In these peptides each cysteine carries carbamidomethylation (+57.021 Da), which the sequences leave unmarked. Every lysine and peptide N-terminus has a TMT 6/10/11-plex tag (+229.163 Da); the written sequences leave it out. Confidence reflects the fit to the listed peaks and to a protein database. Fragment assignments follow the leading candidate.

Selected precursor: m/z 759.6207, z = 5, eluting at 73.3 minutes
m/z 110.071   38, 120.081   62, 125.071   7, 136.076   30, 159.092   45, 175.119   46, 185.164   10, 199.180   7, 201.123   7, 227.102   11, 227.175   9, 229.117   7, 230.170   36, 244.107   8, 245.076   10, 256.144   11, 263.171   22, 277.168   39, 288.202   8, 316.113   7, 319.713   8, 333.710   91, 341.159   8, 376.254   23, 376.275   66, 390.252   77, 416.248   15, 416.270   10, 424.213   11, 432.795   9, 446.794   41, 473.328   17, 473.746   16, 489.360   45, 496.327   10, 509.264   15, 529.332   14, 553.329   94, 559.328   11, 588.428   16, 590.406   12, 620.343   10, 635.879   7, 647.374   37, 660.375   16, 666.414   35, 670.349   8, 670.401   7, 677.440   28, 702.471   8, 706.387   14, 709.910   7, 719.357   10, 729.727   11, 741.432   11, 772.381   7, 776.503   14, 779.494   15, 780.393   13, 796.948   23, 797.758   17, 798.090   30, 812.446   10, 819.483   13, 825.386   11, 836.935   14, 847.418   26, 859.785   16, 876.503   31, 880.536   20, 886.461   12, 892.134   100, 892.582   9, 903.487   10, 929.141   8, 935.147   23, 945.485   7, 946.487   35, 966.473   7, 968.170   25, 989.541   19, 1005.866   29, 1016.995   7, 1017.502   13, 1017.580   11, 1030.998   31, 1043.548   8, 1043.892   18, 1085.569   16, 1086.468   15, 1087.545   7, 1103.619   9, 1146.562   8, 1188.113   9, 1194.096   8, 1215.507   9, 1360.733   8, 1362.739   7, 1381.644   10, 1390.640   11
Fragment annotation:
y1	175.119
y2	288.202
y5	670.401
y7	880.536
y10(2+)	647.374
y13(2+)	796.948
y18(3+)	729.727
y20(3+)	797.758
y21(3+)	859.785
y22(3+)	892.134
y23(3+)	935.147
y24(3+)	968.170
y25(3+)	1005.866
b2	416.270
b3	553.329
b3(2+)	277.168
b4	666.414
b4(2+)	333.710
b5	779.494
b5(2+)	390.252
b6	892.582
b6(2+)	446.794
b7(2+)	496.327
y18-17(2+)	1085.569
internal LI-28	199.180
internal VE-28	201.123
internal EP	227.102
internal LI	227.175
internal VE	229.117
internal WG	244.107
internal PWG	341.159
imm. H	110.071
imm. F	120.081
imm. W	159.092
whole tag	230.170
y20(3+)+i	798.090
Likeliest peptide: VSHLILVEPWGFPERPDLADQERPIPVWIR, 0.99
Intensity explained: 54%
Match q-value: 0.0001
From protein: 1-acylglycerol-3-phosphate O-acyltransferase ABHD5 (Abhd5, Q9DBL9)

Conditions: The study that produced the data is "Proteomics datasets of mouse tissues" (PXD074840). The sample material stems from Mus musculus. Sample details: strain: C57BL/6N; sex: male and female mixed in TMT set. For digestion, trypsin was used. Fragmentation: HCD; instrument: Orbitrap Exploris 240.